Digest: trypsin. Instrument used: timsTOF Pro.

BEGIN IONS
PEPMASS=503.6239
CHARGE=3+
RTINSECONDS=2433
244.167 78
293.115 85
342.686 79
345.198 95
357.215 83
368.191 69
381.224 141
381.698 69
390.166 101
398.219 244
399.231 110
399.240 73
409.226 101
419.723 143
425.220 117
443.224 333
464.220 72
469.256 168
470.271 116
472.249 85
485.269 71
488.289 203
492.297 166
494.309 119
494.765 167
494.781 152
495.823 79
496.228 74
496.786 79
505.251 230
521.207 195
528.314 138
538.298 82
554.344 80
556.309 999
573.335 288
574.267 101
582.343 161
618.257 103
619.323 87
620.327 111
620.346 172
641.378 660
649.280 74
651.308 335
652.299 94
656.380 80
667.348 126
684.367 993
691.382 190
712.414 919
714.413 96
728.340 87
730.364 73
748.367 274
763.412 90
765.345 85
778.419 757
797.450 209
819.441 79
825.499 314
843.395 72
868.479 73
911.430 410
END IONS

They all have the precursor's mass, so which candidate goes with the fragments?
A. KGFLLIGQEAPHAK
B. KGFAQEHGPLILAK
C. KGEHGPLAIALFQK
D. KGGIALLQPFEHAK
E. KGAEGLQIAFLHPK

Choose E, KGAEGLQIAFLHPK. Series b and y, matched ions: 0 for A, 0 for B, 0 for C, 1 for D and 13 for E.

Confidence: near certain, 99%
Peak labels: 244.167 y2+, 381.224 y3+, 494.309 y4+, 641.378 y5+, 712.414 y6+, 825.499 y7+, 443.224 b5+, 556.309 b6+, 684.367 b7+, 342.686 b7++, 797.450 b8+, 399.231 b8++, 868.479 b9+, 368.191 b4-H2O+, 538.298 b6-H2O+, 667.348 b7-NH3+, 528.314 a6+, 398.219 int(FLH), 469.256 int(AFLH)